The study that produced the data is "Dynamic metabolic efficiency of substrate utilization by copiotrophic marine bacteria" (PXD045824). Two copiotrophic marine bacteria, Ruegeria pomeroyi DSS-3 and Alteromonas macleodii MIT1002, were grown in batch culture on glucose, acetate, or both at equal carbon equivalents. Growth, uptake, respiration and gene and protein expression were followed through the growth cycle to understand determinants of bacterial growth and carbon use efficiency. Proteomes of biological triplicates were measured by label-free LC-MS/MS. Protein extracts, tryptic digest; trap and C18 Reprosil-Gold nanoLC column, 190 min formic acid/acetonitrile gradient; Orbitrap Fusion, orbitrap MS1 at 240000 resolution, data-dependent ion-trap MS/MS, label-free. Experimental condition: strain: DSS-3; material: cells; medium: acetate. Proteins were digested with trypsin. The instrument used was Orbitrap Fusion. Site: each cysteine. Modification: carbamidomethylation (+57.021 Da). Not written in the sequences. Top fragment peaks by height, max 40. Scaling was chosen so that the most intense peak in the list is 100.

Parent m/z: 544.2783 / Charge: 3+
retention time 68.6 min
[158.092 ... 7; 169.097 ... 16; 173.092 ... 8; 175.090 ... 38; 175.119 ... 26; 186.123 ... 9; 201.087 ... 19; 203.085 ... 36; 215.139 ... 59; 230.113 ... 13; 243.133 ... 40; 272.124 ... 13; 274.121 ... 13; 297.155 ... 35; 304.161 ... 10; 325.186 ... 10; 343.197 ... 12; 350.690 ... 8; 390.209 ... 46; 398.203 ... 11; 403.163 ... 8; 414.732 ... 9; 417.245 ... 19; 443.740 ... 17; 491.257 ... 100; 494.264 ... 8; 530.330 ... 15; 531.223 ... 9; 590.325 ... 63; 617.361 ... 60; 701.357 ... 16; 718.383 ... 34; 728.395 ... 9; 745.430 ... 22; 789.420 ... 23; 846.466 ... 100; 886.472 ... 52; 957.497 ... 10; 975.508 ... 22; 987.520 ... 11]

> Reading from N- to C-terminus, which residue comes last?
Arginine, written R.

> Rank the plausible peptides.
AMAEAGITPAQVTGTGR
P(correct): 99%
Other candidates: none in contention

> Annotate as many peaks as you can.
{"158.09": "y1-NH3", "169.10": "internal-PA", "173.09": "internal-AE-CO", "175.09": "a2", "175.12": "y1", "201.09": "internal-AE", "203.09": "b2", "215.14": "internal-IT", "272.12": "internal-AEA", "274.12": "b3", "297.16": "internal-PAQ", "343.20": "internal-AGIT", "350.69": "y7-H2O^2+", "390.21": "y4", "398.20": "internal-TPAQ", "403.16": "b4", "443.74": "y9^2+", "491.26": "y5", "494.26": "y10^2+", "531.22": "b6", "590.33": "y6", "701.36": "y7-NH3", "718.38": "y7", "789.42": "y8", "886.47": "y9", "987.52": "y10"}
Likely co-fragmented peptide: LETQSLLER (2+, m/z 544.80): b2 243.13, y2 304.16, y3 417.25, y4 530.33, y5 617.36, y7 846.47, y8 975.51